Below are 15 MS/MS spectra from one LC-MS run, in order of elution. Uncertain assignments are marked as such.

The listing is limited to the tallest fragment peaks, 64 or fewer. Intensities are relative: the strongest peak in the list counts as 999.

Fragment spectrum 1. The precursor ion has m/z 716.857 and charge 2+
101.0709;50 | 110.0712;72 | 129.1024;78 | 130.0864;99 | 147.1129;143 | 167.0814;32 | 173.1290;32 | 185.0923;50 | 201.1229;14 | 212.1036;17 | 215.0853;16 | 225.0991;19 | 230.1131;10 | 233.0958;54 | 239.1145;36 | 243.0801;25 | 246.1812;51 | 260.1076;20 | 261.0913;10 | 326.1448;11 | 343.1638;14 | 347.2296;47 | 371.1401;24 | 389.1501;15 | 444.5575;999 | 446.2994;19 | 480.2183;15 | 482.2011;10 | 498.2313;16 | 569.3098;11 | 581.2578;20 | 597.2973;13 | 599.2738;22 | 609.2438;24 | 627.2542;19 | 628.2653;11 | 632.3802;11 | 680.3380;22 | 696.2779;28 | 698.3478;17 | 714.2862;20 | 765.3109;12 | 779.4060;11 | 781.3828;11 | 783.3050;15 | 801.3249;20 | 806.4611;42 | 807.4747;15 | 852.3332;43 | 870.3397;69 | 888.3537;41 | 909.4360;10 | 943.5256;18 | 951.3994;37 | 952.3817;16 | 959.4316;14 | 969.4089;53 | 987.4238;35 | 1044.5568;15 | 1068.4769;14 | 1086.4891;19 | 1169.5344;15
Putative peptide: EMQTHSSSVVTVK (prob. 75%)
Peaks accounted for: 147.1129 -> y1; 130.0864 -> y1-NH3; 129.1024 -> y1-H2O; 110.0712 -> immonium H; 870.3397 -> b8-H2O; 233.0958 -> a2; 969.4089 -> b9-H2O; 246.1812 -> y2; 101.0709 -> immonium Q; 347.2296 -> y3; 806.4611 -> y8; 888.3537 -> b8; 987.4238 -> b9; 696.2779 -> b6-H2O; 243.0801 -> b2-H2O; 371.1401 -> b3-H2O; 609.2438 -> b5-H2O; 801.3249 -> b7; 714.2862 -> b6; 446.2994 -> y4; 627.2542 -> b5; 1086.4891 -> b10; 943.5256 -> y9; 1044.5568 -> y10; 389.1501 -> b3; 783.3050 -> b7-H2O; 1169.5344 -> b11-H2O; 959.4316 -> a9; 1068.4769 -> b10-H2O; 326.1448 -> int. THS; 261.0913 -> b2

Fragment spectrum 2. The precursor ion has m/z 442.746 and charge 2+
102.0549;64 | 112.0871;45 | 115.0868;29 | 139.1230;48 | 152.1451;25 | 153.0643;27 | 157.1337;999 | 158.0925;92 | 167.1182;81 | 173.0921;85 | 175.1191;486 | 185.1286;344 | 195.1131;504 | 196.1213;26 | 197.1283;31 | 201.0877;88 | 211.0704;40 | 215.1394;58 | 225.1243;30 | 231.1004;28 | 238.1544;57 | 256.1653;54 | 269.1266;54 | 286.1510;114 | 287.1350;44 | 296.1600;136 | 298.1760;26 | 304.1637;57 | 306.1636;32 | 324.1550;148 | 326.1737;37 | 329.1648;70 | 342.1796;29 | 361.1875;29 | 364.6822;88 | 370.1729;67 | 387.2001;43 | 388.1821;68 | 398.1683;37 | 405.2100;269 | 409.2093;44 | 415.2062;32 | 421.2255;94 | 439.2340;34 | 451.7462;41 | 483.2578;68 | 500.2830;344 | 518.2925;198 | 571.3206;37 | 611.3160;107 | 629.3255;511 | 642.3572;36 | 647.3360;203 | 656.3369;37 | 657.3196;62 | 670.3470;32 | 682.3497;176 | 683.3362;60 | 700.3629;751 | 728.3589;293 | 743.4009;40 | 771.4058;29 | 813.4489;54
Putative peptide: ALAE(-h2o)LTER (prob. 70%); or ALAELT(-h2o)ER (prob. 15%)
Peaks accounted for for the leading candidate: 157.1337 -> a2; 700.3629 -> y6; 629.3255 -> y5; 175.1191 -> y1; 185.1286 -> b2; 500.2830 -> y4-H2O; 405.2100 -> y3; 518.2925 -> y4; 682.3497 -> y6-H2O; 296.1600 -> int. LAE(-h2o); 286.1510 -> y2-H2O; 611.3160 -> y5-H2O; 158.0925 -> y1-NH3; 167.1182 -> b2-H2O; 388.1821 -> y3-NH3; 102.0549 -> immonium E; 683.3362 -> y6-NH3; 215.1394 -> int. LT; 238.1544 -> b3-H2O; 304.1637 -> y2; 813.4489 -> y7; 256.1653 -> b3; 112.0871 -> immonium R-NH3; 287.1350 -> y2-NH3; 387.2001 -> y3-H2O; 326.1737 -> int. E(-h2o)LT; 306.1636 -> y5-H2O++; 197.1283 -> int. E(-h2o)L-CO; 225.1243 -> int. E(-h2o)L

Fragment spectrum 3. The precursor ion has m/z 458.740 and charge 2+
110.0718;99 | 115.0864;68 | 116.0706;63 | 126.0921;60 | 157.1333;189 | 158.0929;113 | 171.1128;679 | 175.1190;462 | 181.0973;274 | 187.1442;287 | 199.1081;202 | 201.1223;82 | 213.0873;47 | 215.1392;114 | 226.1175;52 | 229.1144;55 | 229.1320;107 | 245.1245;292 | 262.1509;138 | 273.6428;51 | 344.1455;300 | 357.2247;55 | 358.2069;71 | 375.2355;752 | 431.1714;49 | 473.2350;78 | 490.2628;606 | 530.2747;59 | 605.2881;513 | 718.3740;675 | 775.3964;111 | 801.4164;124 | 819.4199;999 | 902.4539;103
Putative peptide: PTLDDISR (prob. 99%)
Chemical formula: C38H65N11O15
Protein's organism: Haloferax volcanii
Peaks accounted for: 819.4199 -> y7; 375.2355 -> y3; 171.1128 -> a2; 718.3740 -> y6; 490.2628 -> y4; 605.2881 -> y5; 175.1190 -> y1; 344.1455 -> int. LDD; 245.1245 -> y2-NH3; 187.1442 -> int. TL-CO; 181.0973 -> b2-H2O; 199.1081 -> b2; 262.1509 -> y2; 801.4164 -> y7-H2O; 215.1392 -> int. TL; 158.0929 -> y1-NH3; 201.1223 -> int. IS; 473.2350 -> y4-NH3; 358.2069 -> y3-NH3; 357.2247 -> y3-H2O

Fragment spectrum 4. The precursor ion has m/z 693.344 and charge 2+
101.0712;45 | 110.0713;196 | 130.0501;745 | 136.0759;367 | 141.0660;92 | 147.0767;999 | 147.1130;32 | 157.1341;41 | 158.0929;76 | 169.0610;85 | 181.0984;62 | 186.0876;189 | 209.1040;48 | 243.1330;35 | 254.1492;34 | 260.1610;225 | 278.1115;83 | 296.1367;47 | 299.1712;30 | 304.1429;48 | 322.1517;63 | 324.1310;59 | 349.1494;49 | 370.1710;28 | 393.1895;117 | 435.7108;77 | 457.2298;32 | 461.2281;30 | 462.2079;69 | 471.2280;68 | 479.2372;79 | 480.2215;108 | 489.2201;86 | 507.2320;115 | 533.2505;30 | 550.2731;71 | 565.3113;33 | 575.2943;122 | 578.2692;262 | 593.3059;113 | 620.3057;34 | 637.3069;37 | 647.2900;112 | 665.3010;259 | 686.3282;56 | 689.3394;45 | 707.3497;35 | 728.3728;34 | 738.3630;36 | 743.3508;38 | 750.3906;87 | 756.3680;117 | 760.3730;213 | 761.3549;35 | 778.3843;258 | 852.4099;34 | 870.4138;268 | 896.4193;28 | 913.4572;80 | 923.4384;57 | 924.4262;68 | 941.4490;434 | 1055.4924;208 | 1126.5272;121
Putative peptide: ANPSHASLYNALQ (prob. 99%)
Chemical formula: C60H92N18O20
Cleavage: one end was not made by the enzyme
Peaks accounted for: 147.0767 -> y1; 130.0501 -> y1-NH3; 941.4490 -> b9; 136.0759 -> immonium Y; 578.2692 -> b6; 665.3010 -> b7; 778.3843 -> b8; 260.1610 -> y2; 760.3730 -> b8-H2O; 1055.4924 -> b10; 110.0713 -> immonium H; 186.0876 -> b2; 1126.5272 -> b11; 393.1895 -> int. PSHA; 507.2320 -> b5; 593.3059 -> int. PSHASL; 647.2900 -> b7-H2O; 480.2215 -> int. PSHAS; 750.3906 -> a8; 489.2201 -> b5-H2O; 169.0610 -> b2-NH3; 278.1115 -> int. YN; 913.4572 -> a9; 479.2372 -> a5; 158.0929 -> a2; 550.2731 -> a6; 924.4262 -> b9-NH3; 471.2280 -> b9++; 322.1517 -> int. PSH; 923.4384 -> b9-H2O; 349.1494 -> int. YNA; 304.1429 -> int. PSH-H2O; 209.1040 -> int. HA; 296.1367 -> int. SHA; 101.0712 -> immonium Q; 637.3069 -> a7; 761.3549 -> b8-NH3; 243.1330 -> y2-NH3; 620.3057 -> b12++; 299.1712 -> int. NAL; 370.1710 -> b4

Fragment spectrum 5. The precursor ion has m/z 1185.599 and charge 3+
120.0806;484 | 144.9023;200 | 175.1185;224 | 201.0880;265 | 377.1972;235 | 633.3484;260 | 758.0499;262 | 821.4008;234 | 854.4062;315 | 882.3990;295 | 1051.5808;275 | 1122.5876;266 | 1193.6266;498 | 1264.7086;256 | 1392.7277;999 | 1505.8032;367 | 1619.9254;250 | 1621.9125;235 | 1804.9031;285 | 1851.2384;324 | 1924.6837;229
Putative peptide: AEFTGAPAHAGAKPEEGKNANLGAAAATQNLYGISR selected as M+1 (prob. 60%)
Peaks accounted for: 1392.7277 -> y14; 1193.6266 -> y11; 120.0806 -> immonium F; 1505.8032 -> y15; 882.3990 -> b9; 1804.9031 -> y18; 1122.5876 -> y10; 201.0880 -> b2; 175.1185 -> y1

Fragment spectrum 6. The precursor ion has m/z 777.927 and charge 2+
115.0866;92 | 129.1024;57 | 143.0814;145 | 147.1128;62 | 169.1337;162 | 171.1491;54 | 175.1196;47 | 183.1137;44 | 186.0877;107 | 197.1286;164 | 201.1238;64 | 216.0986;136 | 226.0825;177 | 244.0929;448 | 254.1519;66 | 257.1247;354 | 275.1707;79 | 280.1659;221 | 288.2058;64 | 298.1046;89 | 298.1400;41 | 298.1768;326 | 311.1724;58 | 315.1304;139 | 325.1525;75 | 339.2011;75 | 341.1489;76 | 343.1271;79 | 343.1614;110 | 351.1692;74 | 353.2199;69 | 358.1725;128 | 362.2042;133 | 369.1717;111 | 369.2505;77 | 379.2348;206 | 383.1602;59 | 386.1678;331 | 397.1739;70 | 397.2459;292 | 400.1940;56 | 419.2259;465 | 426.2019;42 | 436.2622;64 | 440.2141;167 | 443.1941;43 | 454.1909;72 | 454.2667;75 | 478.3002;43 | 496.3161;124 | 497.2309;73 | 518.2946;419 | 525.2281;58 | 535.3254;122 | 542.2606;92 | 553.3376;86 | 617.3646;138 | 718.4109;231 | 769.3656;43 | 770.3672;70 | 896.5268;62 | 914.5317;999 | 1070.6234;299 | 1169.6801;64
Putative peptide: AANEVGVPVTVVGSGAK (prob. 99%)
Chemical formula: C67H115N19O23
Cleavage: one end was not made by the enzyme
Peaks accounted for: 914.5317 -> y10; 419.2259 -> y5; 244.0929 -> int. NE; 518.2946 -> y6; 257.1247 -> b3; 386.1678 -> b4; 298.1768 -> int. PVT; 1070.6234 -> y12; 397.2459 -> int. VPVT; 718.4109 -> y8; 280.1659 -> int. PVT-H2O; 226.0825 -> int. NE-H2O; 197.1286 -> int. VP; 169.1337 -> int. VP-CO; 143.0814 -> b2; 315.1304 -> int. ANE; 617.3646 -> y7; 216.0986 -> int. SGA; 362.2042 -> y4; 358.1725 -> a4; 496.3161 -> int. PVTVV; 343.1614 -> int. NEV; 186.0877 -> int. AN; 542.2606 -> b6; 115.0866 -> a2; 553.3376 -> int. PVTVVG; 275.1707 -> y3; 325.1525 -> int. NEV-H2O; 353.2199 -> int. VGVP; 254.1519 -> int. GVP; 201.1238 -> y2-NH3; 147.1128 -> y1; 896.5268 -> y10-H2O; 525.2281 -> b6-NH3; 129.1024 -> y1-H2O

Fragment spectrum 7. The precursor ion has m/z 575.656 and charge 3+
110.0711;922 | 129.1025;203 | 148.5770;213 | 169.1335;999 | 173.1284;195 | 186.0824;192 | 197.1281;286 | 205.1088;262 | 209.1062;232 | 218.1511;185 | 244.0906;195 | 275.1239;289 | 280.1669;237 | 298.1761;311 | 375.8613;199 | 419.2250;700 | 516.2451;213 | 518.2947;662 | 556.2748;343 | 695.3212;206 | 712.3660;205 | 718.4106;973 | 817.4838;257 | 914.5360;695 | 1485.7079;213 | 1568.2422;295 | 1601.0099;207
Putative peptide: VAAANEVGVPVTVVGSGAK (prob. 90%)
Chemical formula: C75H129N21O25
Cleavage: one end was not made by the enzyme
Peaks accounted for: 169.1335 -> int. VP-CO; 718.4106 -> y8; 419.2250 -> y5; 914.5360 -> y10; 518.2947 -> y6; 556.2748 -> b6; 298.1761 -> int. PVT; 197.1281 -> int. VP; 817.4838 -> y9; 280.1669 -> int. PVT-H2O; 712.3660 -> b8; 129.1025 -> y1-H2O; 218.1511 -> y2

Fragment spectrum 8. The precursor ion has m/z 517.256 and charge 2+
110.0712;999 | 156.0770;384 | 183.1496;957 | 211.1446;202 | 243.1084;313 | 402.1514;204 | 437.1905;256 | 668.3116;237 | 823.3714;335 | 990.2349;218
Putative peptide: PLSDALGHSH (prob. 90%)
Chemical formula: C44H68N14O15
Cleavage: one end was not made by the enzyme
Peaks accounted for: 110.0712 -> immonium H; 183.1496 -> a2; 156.0770 -> y1; 823.3714 -> y8; 243.1084 -> y2; 437.1905 -> y4; 211.1446 -> b2

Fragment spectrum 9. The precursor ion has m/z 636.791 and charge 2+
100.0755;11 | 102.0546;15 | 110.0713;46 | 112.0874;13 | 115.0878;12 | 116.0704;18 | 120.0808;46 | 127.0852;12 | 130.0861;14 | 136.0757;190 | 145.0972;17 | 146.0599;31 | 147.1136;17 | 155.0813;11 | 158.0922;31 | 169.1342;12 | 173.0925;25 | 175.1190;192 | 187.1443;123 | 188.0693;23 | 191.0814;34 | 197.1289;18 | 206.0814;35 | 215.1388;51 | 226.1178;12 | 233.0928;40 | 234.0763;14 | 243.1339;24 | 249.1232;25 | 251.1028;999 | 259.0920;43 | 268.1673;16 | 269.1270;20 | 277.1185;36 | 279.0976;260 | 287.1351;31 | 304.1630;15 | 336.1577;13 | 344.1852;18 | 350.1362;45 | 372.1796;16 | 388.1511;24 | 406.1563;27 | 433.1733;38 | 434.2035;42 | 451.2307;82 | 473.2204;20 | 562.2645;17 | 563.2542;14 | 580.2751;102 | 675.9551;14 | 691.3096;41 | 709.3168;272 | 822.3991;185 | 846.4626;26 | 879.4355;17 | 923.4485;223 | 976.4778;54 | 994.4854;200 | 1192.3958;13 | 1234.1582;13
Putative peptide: unassigned

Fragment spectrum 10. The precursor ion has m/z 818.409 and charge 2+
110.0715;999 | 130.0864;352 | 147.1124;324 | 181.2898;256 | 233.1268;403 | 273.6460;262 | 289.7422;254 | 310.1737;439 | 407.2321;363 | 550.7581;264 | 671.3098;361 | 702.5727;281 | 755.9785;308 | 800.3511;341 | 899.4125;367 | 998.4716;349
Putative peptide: MSIMAHEVVVMPYK selected as M+1 (prob. 99%)
Chemical formula: C73H119N17O19S3
Protein's organism: Haloferax volcanii
Peaks accounted for: 110.0715 -> immonium H; 310.1737 -> y2; 899.4125 -> b8; 407.2321 -> y3; 671.3098 -> b6; 130.0864 -> y1-NH3; 998.4716 -> b9; 800.3511 -> b7; 147.1124 -> y1

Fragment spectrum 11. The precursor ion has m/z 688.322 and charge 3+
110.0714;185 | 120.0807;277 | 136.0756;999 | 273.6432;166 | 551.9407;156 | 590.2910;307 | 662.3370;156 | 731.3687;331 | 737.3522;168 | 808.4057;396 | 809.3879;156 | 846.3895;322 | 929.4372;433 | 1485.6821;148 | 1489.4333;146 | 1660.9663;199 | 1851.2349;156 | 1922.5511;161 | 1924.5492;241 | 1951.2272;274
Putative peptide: GK(me)GGFEFAYVM(ox)DNLAEER (prob. 25%); or GKGGFE(me)FAYVM(ox)DNLAEER (prob. 15%)
Peaks accounted for for the leading candidate: 136.0756 -> immonium Y; 808.4057 -> b8; 731.3687 -> y6; 846.3895 -> y7; 590.2910 -> b6; 120.0807 -> b3-H2O++; 737.3522 -> b7

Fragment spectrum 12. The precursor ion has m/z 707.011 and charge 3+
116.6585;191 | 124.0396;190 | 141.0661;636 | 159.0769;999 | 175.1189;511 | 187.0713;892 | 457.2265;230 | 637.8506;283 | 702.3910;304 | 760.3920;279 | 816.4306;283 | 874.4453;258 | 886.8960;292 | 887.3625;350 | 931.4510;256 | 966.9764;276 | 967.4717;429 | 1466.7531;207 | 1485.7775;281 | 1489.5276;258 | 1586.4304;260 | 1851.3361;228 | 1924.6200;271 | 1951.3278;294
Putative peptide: GEADDLDEARELTLSTIDR (prob. 90%)
Chemical formula: C86H143N25O37
Cleavage: one end was not made by the enzyme
Peaks accounted for: 159.0769 -> a2; 187.0713 -> b2; 175.1189 -> y1; 967.4717 -> y17++ isotope; 816.4306 -> y14++; 637.8506 -> y11++; 966.9764 -> y17++; 931.4510 -> y16++

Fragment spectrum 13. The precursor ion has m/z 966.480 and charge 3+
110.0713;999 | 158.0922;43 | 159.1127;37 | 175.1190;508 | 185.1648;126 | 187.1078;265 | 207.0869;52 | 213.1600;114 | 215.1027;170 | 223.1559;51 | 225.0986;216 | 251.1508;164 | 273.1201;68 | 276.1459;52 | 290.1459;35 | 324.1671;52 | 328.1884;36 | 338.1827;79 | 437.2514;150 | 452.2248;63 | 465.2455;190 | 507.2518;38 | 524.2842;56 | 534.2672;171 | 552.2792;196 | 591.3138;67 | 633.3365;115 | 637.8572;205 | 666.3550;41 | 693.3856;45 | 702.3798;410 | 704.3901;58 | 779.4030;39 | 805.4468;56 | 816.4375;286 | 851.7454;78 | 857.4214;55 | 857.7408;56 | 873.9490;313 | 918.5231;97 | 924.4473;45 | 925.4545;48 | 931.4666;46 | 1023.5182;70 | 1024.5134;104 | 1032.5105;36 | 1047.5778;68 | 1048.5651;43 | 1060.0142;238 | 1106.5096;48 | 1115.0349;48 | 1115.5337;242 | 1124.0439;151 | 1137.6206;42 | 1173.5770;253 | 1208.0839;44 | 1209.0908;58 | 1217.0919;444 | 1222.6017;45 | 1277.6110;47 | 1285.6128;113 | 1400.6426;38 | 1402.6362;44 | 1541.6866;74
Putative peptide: DVLHSVQGEADDLDEARELTLSTIDR (prob. 99%)
Chemical formula: C120H197N35O48
Cleavage: one end was not made by the enzyme
Peaks accounted for: 110.0713 -> immonium H; 175.1190 -> y1; 1217.0919 -> y22++; 702.3798 -> y12++; 873.9490 -> y15++; 816.4375 -> y14++; 187.1078 -> a2; 1173.5770 -> y21++; 1115.5337 -> y20-NH3++; 1060.0142 -> y19++; 225.0986 -> int. HS; 637.8572 -> y11++; 552.2792 -> b5; 465.2455 -> b4; 534.2672 -> b5-H2O; 215.1027 -> b2; 251.1508 -> int. LH; 1124.0439 -> y20++; 437.2514 -> a4; 185.1648 -> int. VL-CO; 633.3365 -> b6-H2O; 213.1600 -> int. VL; 1285.6128 -> y23++; 918.5231 -> y8; 338.1827 -> int. LHS; 273.1201 -> y2-NH3; 1047.5778 -> y9; 591.3138 -> y5; 452.2248 -> int. HSVQ; 704.3901 -> y6; 524.2842 -> y9++; 805.4468 -> y7; 857.4214 -> y23+++; 324.1671 -> int. HSV; 207.0869 -> int. HS-H2O; 223.1559 -> int. LH-CO; 1115.0349 -> y20-H2O++; 931.4666 -> y16++; 1208.0839 -> y22-H2O++; 158.0922 -> y1-NH3; 779.4030 -> b7; 328.1884 -> b3; 290.1459 -> y2

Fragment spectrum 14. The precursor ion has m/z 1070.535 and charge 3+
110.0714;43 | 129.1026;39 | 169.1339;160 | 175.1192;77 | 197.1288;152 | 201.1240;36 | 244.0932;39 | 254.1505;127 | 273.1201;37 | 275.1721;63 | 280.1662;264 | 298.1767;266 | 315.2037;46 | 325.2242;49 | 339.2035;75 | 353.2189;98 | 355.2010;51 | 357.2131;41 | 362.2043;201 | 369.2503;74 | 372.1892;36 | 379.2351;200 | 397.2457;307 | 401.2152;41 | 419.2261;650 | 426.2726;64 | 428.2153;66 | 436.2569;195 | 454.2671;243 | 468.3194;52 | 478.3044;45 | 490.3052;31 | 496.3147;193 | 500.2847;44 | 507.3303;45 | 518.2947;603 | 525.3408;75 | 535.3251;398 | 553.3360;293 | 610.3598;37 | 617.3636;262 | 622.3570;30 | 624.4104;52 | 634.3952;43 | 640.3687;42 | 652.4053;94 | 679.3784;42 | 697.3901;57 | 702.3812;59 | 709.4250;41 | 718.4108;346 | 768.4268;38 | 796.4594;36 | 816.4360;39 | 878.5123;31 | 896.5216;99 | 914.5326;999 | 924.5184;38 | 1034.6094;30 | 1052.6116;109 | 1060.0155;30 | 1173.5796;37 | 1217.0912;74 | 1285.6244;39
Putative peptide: ALQDVLHSVQGEADDLDEARELTLSTIDR (prob. 90%)
Chemical formula: C134H221N39O52
Cleavage: one end was not made by the enzyme
Peaks accounted for: 175.1192 -> y1; 1217.0912 -> y22++; 428.2153 -> b4; 702.3812 -> y12++; 110.0714 -> immonium H; 640.3687 -> b6; 816.4360 -> y14++; 1285.6244 -> y23++; 1173.5796 -> y21++; 273.1201 -> y2-NH3; 1060.0155 -> y19++; 622.3570 -> b6-H2O

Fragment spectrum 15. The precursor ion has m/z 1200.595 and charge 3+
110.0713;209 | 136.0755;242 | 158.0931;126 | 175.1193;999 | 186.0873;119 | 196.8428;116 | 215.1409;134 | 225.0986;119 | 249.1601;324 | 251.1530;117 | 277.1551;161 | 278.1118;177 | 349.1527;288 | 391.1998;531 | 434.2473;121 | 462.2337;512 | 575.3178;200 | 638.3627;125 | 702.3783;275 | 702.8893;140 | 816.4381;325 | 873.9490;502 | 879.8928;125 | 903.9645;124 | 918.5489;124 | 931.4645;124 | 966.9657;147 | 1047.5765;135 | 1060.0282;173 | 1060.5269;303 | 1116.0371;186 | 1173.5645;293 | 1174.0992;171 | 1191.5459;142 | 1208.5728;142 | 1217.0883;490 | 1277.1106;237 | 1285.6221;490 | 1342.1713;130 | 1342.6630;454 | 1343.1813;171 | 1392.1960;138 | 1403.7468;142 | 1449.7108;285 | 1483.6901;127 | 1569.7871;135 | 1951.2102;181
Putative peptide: LYNALQDVLHSVQGEADDLDEARELTLSTIDR (prob. 99%)
Chemical formula: C153H247N43O57
Cleavage: one end was not made by the enzyme
Peaks accounted for: 175.1193 -> y1; 391.1998 -> b3; 462.2337 -> b4; 873.9490 -> y15++; 1285.6221 -> y23++; 1217.0883 -> y22++; 816.4381 -> y14++; 249.1601 -> a2; 1060.5269 -> y19++ isotope; 1173.5645 -> y21++; 349.1527 -> int. YNA; 702.3783 -> y12++; 136.0755 -> immonium Y; 1277.1106 -> b23++; 110.0713 -> immonium H; 575.3178 -> b5; 278.1118 -> int. YN; 1060.0282 -> y19++; 277.1551 -> b2; 966.9657 -> y17++; 1208.5728 -> y22-NH3++; 1403.7468 -> y12; 1569.7871 -> y28++; 1047.5765 -> y9; 215.1409 -> int. LT; 1342.1713 -> y24++; 158.0931 -> y1-NH3; 931.4645 -> y16++; 225.0986 -> int. HS; 186.0873 -> int. NA; 251.1530 -> int. LH

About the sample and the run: Source species: Haloferax volcanii. The study maps the protein-protein interaction network of archaeal translation initiation factors and RNA polymerase subunits in Haloferax volcanii. N-terminally His6-tagged baits were overproduced in deletion or wild-type strains, affinity isolated under high salt, and co-isolated proteins identified by LC-MS/MS, with DHFR-overproducing and empty-vector strains as negative controls, in three biological replicates. Recorded for this sample: material: cytoplasmic extract, nickel affinity eluate; extract: His6-tag co-affinity isolation, tryptic digest. Digestion enzyme: trypsin. MS2 spectra: HCD, acquired on LTQ Orbitrap Velos.